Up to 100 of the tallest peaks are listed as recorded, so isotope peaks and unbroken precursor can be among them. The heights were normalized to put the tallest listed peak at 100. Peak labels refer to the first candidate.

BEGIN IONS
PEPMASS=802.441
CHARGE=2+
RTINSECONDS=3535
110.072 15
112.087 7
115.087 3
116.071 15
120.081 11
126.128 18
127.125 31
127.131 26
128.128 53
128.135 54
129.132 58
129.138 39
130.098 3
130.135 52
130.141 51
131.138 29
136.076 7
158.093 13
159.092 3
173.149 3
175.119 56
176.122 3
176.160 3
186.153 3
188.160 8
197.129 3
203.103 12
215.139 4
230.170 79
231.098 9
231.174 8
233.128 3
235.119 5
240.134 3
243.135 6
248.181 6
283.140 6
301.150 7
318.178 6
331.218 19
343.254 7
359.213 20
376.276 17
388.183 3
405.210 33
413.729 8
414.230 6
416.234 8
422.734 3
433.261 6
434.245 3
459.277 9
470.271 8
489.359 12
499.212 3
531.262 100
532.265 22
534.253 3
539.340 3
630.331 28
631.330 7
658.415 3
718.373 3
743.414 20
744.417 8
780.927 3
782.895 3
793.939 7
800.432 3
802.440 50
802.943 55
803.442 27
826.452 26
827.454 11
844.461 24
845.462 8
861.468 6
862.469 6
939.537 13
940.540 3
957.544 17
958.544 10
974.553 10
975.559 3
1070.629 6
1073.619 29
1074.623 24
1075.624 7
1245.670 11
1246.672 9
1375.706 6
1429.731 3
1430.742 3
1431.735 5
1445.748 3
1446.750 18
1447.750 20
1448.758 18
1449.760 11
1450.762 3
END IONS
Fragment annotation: 175.12 is y1 +R, 318.18 is y2 +E(me), 405.21 is y3 +S, 534.25 is y4 +E, 861.47 is y7 +TLL, 974.55 is y8 +L, 1073.62 is y9 +V, 1245.67 is y11 +GD, 359.21 is b1 +(tmt)-E, 416.23 is b2 +G, 531.26 is b3 +D, 630.33 is b4 +V, 743.41 is b5 +L, 844.46 is b6 +T, 957.54 is b7 +L, 1070.63 is b8 +L, 158.09 is y1-NH3, 301.15 is y2-NH3, 388.18 is y3-NH3, 826.45 is b6-H2O, 939.54 is b7-H2O, 331.22 is a1, 802.44 is parent^2+, 197.13 is LT-H2O internal, 203.10 is SE(me)-CO internal, 215.14 is LT internal, 231.10 is SE(me) internal, 243.14 is LE internal, 112.09 is imm(R-NH3), 230.17 is tag ion, 126.13 is reporter ion, 127.13 is reporter ion, 127.13 is reporter ion, 128.13 is reporter ion, 128.14 is reporter ion, 129.13 is reporter ion, 129.14 is reporter ion, 130.14 is reporter ion, 130.14 is reporter ion, 131.14 is reporter ion, 176.12 is y1 M+1, 231.17 is tag ion M+1, 532.27 is b3 M+1, 631.33 is b4 M+1, 744.42 is b5 M+1, 802.94 is parent^2+ M+1, 803.44 is parent^2+ M+2, 827.45 is b6-H2O M+1, 845.46 is b6 M+1, 862.47 is y7 M+1, 940.54 is b7-H2O M+1, 958.54 is b7 M+1, 975.56 is y8 M+1, 1074.62 is y9 M+1, 1075.62 is y9 M+2, 1246.67 is y11 M+1
Likeliest peptide: (tmt)-EGDVLTLLESE(me)R [fairly confident]
PTMs: a TMT 6/10/11-plex tag on the N-terminus and methylation on E11
Elemental formula: C66[13C]4H119N16[15N]O25
Explained intensity: 81%
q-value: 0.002
Source protein: Small ribosomal subunit protein eS28 (Rps28, P62858)

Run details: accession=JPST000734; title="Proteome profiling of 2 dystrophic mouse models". This sample is of Mus musculus origin. Digestion was done with trypsin. The measurements used Q Exactive as the mass spectrometer and HCD for fragmentation.